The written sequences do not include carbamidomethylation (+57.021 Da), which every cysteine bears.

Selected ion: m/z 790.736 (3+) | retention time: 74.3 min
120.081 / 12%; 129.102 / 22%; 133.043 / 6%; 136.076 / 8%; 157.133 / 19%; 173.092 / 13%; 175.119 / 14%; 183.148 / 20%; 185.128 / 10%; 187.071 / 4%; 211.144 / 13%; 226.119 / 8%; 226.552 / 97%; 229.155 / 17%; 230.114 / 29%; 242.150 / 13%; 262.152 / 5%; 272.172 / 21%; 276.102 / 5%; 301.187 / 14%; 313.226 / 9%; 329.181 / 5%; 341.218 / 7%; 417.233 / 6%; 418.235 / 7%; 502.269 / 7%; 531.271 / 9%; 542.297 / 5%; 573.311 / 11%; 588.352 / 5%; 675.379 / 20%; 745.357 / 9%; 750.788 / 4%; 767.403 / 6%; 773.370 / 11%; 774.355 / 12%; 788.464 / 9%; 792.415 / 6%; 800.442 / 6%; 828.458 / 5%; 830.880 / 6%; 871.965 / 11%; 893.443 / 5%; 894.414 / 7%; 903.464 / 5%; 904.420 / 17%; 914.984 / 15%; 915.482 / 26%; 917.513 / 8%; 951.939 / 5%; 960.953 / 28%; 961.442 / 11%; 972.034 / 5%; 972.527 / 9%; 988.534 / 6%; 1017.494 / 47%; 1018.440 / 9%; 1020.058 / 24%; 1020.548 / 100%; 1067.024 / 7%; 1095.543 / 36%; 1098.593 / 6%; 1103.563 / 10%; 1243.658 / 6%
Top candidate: LAGAQTPQEQATADAELSNVLSR (99%)
PTMs: none
Intensity explained: 18%
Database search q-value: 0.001
Protein: LemA family protein (CBS1_07405, A0ABX5QT29)
Protein positions: 84-106
Protein's organism: Fervidobacterium changbaicum
Residues whose order the peaks leave open: L1-A2, A4-T6, P7-Q8, E9-A11, T12-A13, N19-L21
Identified fragments: 175.119 -> y1; 262.152 -> y2; 588.352 -> y5; 675.379 -> y6; 788.464 -> y7; 917.513 -> y8; 988.534 -> y9; 1103.563 -> y10; 185.128 -> b2; 242.150 -> b3; 542.297 -> b6; 767.403 -> b8; 1095.543 -> b11; 157.133 -> a2

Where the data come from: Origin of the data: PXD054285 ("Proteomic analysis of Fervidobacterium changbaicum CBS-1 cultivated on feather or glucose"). Sample from Fervidobacterium changbaicum. Sample conditions: strain: CBS-1; genome: CP026721. The digesting enzyme was trypsin. Spectra from Orbitrap Exploris 480.